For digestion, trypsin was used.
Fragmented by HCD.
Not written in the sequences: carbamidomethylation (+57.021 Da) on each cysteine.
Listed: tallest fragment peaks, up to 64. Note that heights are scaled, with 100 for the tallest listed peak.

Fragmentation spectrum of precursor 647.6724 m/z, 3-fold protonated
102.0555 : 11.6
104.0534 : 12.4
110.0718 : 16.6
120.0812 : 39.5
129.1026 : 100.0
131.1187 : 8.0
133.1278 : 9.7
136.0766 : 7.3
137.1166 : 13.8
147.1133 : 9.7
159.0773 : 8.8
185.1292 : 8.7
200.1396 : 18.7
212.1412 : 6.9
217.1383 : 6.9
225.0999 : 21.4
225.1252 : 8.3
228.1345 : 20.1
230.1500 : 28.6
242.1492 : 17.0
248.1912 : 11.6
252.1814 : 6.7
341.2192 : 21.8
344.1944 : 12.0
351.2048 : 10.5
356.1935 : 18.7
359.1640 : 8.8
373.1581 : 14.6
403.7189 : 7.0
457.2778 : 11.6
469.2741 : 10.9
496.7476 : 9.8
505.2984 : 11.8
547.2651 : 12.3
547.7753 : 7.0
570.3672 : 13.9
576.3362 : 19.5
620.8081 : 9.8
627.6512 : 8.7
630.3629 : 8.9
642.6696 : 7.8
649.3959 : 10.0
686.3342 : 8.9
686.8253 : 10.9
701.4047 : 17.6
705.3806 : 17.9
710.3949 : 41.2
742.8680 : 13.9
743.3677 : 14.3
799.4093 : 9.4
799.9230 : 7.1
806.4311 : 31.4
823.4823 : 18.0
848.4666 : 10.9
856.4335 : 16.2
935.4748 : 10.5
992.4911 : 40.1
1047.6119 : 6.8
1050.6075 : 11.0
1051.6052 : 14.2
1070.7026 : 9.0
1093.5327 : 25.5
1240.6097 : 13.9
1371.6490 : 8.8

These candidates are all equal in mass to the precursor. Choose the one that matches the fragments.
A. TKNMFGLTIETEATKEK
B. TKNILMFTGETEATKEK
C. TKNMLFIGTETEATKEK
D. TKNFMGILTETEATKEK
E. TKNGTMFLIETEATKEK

B (TKNILMFTGETEATKEK). How many b and y ions match? 11 for A, 25 for B, 14 for C, 11 for D and 11 for E.

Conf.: firm, 99%
Ions assigned:
y1 +K: 147.1133
y4 +TKE: 505.2984
y5 +A: 576.3362
y6 +E: 705.3806
y7 +T: 806.4311
y7^2: 403.7189
y8 +E: 935.4748
y9 +G: 992.4911
y9^2: 496.7476
y10 +T: 1093.5327
y10^2: 547.2651
y11 +F: 1240.6097
y11^2: 620.8081
y12 +M: 1371.6490
y12^2: 686.3342
y13^2 +L: 742.8680
y14^2 +I: 799.4093
y15^2 +N: 856.4335
b2 +TK: 230.1500
b3 +N: 344.1944
b4 +I: 457.2778
b5 +L: 570.3672
b6 +M: 701.4047
b6^2: 351.2048
b7 +F: 848.4666
y1-18: 129.1026
b2-18: 212.1412
int(TG): 159.0773
int(NI-28): 200.1396
int(NI): 228.1345
int(NIL): 341.2192
imm(E): 102.0555
imm(M): 104.0534
imm(F): 120.0812
y13^2+i: 743.3677